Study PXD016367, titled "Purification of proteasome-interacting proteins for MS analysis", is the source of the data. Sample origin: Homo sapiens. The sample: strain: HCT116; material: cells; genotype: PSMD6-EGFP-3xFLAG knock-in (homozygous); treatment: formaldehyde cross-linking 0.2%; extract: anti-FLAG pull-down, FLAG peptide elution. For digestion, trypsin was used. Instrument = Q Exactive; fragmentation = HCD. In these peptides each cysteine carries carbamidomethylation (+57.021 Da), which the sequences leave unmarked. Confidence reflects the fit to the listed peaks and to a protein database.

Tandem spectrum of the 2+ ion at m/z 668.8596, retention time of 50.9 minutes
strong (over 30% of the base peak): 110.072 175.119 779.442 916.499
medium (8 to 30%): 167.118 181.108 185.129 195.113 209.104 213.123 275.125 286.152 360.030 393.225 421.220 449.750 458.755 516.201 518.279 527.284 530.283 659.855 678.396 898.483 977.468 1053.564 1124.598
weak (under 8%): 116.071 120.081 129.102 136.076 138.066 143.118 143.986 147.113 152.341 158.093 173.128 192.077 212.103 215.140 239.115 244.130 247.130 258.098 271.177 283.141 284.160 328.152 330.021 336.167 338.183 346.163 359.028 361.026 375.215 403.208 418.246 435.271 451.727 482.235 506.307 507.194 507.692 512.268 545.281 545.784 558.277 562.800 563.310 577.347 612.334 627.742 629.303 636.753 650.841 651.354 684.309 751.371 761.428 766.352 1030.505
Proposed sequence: [Acetyl]-AVAHHTTAAFIR [0.85]
Modified residues: acetylation on the N-terminus
Molecular formula: C60H93N19O16
Calculated monoisotopic mass: 1335.7048 Da
Error: -0.1 ppm
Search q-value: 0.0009
Order taken from the database: F10-I11
Fragment matches: 110.072 is imm(H), 916.499 is y8, 779.442 is y7, 175.119 is y1, 421.220 is b4, 678.396 is y6, 527.284 is y9^2+, 185.129 is a2, 659.855 is parent-H2O^2+, 1124.598 is y10, 393.225 is a4, 458.755 is y8^2+, 275.125 is int(HH), 181.108 is int(AH-CO), 213.123 is b2, 209.104 is int(AH), 518.279 is y9-H2O^2+, 449.750 is y8-H2O^2+, 195.113 is b2-H2O, 1053.564 is y9, 530.283 is a5, 898.483 is y8-H2O, 558.277 is b5, 562.800 is y10^2+, 577.347 is y5, 284.160 is b3, 506.307 is y4, 346.163 is int(AHH), 761.428 is y7-H2O, 403.208 is b4-H2O, 271.177 is y2-NH3, 247.130 is int(HH-CO), 120.081 is imm(F), 239.115 is int(HT), 418.246 is y3-NH3, 158.093 is y1-NH3, 612.334 is y11^2+, 451.727 is b9^2+, 435.271 is y3, 244.130 is int(TAA)